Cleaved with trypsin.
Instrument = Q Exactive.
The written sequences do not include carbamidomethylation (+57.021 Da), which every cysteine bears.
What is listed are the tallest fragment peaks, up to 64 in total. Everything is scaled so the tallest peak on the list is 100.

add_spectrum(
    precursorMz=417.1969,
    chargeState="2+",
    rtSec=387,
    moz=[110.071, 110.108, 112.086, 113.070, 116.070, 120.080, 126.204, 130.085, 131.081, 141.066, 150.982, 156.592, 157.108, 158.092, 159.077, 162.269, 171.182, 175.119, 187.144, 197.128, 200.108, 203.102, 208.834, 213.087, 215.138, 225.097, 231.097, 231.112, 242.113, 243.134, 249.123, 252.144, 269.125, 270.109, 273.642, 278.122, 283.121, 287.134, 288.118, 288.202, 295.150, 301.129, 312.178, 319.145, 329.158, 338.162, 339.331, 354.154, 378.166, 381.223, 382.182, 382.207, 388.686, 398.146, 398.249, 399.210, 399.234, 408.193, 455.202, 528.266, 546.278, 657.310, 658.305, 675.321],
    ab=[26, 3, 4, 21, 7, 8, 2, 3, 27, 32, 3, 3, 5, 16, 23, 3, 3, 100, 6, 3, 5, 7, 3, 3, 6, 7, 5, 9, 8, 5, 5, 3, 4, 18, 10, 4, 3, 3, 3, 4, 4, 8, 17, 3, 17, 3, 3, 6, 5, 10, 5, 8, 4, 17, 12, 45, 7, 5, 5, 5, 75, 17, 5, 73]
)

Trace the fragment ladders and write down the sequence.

The precursor ion (m/z 417.1969, charge 2+) has a neutral mass of 832.379 Da.

For the y series, read from the C-terminus and start from water plus a proton (19.018):
y1 175.119: +156.101 = R
y2 312.178: +137.059 = H
y3 399.210: +87.032 = S
y4 546.278: +147.068 = F
y5 675.321: +129.043 = E
How far from the last y ion to MH+? 158.07 = a mass that would fit A + S, or G + T

b ions in order from the N-terminus, measured from a proton (1.007):
b2 159.077: +158.070 = a mass that would fit A + S, or G + T
b3 288.118: +129.041 = E

That gives [gap 158.070]EFSHR; these steps do not settle the rest.

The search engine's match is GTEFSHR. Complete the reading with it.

Gap 158.070 -> GT (158.069)
The whole peptide comes to 832.383 Da, against 832.379 measured.

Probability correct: 0.99
Ions assigned: 175.119: y1, 546.278: y4, 675.321: y5, 399.210: y3, 141.066: b2-H2O, 131.081: a2, 110.071: immonium H, 159.077: b2, 270.109: b3-H2O, 329.158: y5-H2O++, 657.310: y5-H2O, 312.178: y2, 158.092: y1-NH3, 273.642: y4++, 120.080: immonium F, 203.102: internal TE-CO, 225.097: internal SH, 528.266: y4-H2O, 382.182: y3-NH3, 231.097: internal TE, 378.166: internal TEF, 408.193: parent-H2O++, 157.108: y1-H2O, 112.086: immonium R-NH3, 388.686: y6++, 295.150: y2-NH3, 213.087: internal TE-H2O, 288.118: b3, 338.162: y5++